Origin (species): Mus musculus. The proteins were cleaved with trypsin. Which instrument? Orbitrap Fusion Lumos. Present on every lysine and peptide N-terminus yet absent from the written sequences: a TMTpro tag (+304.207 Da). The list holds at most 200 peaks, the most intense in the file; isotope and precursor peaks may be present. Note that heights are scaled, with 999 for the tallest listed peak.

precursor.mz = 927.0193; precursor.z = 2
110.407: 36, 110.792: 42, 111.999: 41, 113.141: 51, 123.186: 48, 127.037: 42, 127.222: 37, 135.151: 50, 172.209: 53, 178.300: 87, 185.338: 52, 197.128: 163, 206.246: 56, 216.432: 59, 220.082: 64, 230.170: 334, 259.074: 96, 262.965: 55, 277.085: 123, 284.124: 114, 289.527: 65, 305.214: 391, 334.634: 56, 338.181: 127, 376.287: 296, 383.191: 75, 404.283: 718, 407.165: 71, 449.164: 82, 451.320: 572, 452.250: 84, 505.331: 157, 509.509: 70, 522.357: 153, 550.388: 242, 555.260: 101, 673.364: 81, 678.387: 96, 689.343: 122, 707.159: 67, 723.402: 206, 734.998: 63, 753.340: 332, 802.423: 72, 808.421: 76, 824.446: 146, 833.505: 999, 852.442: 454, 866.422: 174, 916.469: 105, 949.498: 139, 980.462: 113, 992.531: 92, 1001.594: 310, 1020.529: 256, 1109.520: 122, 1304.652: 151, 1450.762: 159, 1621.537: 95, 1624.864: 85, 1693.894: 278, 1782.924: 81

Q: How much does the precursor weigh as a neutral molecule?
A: With 1.00728 as the proton mass, (m/z − 1.00728) × 2 = 1852.024 Da.

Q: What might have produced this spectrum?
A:
  VTW(diox)EPAPGEVK (good)

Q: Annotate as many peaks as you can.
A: y5 at 833.505 | b1 at 404.283 | y1 at 451.320 | b4 at 852.442 | tag ion at 305.214 | y7 at 1001.594 | a1 at 376.287 | b6 at 1020.529 | y2 at 550.388 | b3 at 723.402 | b2 at 505.331 | a4 at 824.446 | b5 at 949.498 | int(PGE) at 284.124 | a6 at 992.531 | int(TW(diox)E) at 449.164 | int(PGEV) at 383.191 | tag reporter at 135.151